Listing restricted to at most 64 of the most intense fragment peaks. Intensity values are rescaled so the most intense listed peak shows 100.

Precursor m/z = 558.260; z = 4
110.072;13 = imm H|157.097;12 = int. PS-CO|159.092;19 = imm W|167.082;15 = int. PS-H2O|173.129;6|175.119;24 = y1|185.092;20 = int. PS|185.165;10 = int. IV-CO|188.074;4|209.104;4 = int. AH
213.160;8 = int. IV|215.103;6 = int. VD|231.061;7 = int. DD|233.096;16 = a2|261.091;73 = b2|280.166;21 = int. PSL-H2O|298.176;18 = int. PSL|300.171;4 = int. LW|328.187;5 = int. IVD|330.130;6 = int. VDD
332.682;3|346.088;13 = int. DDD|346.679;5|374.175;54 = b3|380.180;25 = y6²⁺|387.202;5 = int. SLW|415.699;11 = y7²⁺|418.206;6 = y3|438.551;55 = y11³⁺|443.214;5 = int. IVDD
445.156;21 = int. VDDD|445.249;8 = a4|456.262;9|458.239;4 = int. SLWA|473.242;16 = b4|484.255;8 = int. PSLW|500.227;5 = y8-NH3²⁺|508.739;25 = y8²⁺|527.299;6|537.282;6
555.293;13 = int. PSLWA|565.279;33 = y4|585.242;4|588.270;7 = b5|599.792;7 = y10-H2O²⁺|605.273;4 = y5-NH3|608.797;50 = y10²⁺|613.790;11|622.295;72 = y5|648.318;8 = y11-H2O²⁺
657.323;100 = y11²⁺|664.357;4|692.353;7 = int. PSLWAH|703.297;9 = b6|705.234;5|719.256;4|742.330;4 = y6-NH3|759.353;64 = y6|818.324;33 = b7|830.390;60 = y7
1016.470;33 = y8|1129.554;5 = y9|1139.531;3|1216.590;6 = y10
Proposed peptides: {"MEIVDDDVPSLWAHGFQDR": "99%"}
Modified residues: none
Elemental formula: C98H144N26O32S
Intensity explained: 94%
Bonds covered: 16 of 18
From protein: Beta-crystallin B3 (CRYBB3, P26998)
Organism: Homo sapiens
Order not fixed by the main ion series: M1-E2, Q17-D18

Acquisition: Species sampled: Homo sapiens. Proteins were digested with trypsin. Method used for fragmentation: HCD.